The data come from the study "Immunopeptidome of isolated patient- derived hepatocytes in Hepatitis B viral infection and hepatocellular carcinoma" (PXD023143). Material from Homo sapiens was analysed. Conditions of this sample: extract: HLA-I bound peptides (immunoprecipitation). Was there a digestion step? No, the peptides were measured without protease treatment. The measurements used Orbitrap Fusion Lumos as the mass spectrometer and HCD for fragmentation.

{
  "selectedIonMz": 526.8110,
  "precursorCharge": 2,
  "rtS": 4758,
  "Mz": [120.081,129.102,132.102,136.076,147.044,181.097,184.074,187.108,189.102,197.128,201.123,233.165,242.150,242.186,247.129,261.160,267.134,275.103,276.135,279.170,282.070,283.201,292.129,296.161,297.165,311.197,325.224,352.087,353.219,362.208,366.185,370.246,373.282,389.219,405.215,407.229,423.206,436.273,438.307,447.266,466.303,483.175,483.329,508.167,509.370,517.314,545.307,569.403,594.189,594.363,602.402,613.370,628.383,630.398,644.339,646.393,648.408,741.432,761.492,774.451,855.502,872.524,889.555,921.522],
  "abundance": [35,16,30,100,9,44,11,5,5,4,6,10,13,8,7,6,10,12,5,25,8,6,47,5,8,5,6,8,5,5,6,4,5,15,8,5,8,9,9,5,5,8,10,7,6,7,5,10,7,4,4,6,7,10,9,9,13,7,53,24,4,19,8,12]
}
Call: KIQYLQFL (95%)
Mods: none | Intensity explained: 37% | Protein: Histone-lysine N-methyltransferase, H3 lysine-79 specific (DOT1L, Q8TEK3) | Location: 492-499 | Protein's organism: Homo sapiens | Precursor neutral mass: 1051.607 Da | Residues whose order the peaks leave open: K1-I2, Y4-L5
What each peak is: 120.081 = imm(F), 132.102 = y1, 136.076 = imm(Y), 242.186 = b2, 261.160 = y2-18, 279.170 = y2, 353.219 = b3-17, 370.246 = b3, 389.219 = y3-18, 405.215 = int. IQY, 407.229 = y3, 628.383 = b5-18, 646.393 = b5, 774.451 = b6, 921.522 = b7